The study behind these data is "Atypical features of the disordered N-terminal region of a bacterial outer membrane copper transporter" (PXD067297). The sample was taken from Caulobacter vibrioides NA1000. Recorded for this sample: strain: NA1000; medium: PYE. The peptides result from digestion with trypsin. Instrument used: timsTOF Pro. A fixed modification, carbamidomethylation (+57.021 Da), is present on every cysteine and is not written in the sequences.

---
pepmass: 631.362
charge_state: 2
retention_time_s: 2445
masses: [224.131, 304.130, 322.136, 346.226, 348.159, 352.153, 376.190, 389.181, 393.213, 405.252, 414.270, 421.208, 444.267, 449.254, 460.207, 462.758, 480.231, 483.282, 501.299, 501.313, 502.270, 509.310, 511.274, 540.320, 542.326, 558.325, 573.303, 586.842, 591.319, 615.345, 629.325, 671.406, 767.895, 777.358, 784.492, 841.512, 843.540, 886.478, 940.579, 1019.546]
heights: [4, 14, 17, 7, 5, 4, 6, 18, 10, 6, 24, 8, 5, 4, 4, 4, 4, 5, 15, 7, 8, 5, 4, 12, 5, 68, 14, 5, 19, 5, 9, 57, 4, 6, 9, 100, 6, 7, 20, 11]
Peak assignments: y4 at 414.270; y5 at 501.299; y6 at 558.325; y7 at 671.406; y8 at 784.492; y9 at 841.512; y10 at 940.579; b3 at 322.136; b4 at 421.208; b6 at 591.319; y6-H2O at 540.320; y12-H2O++ at 586.842; b3-H2O at 304.130; b6-H2O at 573.303; a4 at 393.213
ID: ASYVGLLGSPIGK
Confidence: 0.99
Lower-ranked matches: -
Modifications: none; Matched intensity: 72%; Cleavages seen: 7 of 12; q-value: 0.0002; Protein match: Succinate dehydrogenase cytochrome b556 subunit (sdhC, A0A0H3CDW7); Position in protein: 61-73; Peptide ends: one end was not made by the enzyme; Order not shown by the fragments: A1-Y3, P10-K13